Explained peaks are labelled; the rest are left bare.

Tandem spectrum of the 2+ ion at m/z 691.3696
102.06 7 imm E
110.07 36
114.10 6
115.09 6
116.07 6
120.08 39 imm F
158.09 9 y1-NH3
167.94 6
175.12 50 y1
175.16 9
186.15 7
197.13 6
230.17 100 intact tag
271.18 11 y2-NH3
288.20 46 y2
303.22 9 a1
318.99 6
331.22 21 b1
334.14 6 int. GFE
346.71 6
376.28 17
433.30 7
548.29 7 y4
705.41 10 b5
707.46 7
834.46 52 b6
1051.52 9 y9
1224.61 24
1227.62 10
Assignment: [TMT6plex]-TLGGFEMELR [99%]
Mods: a TMT 6/10/11-plex tag on the N-terminus | Molecular formula: C58[13C]4H101N14[15N]O18S | Precursor mass error: -2.0 ppm | Matched intensity: 70% | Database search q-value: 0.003 | Measured neutral mass: 1380.725 Da | Order not shown by the fragments: L2-F5, M7-E8

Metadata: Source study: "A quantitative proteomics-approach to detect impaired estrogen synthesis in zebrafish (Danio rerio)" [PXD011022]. Sample from Danio rerio. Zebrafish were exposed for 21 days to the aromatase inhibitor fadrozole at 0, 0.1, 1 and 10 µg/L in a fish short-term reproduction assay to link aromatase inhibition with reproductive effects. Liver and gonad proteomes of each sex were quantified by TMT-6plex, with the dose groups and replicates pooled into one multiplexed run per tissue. The enzyme used for digestion was trypsin. Measurements were performed with Q Exactive as the instrument.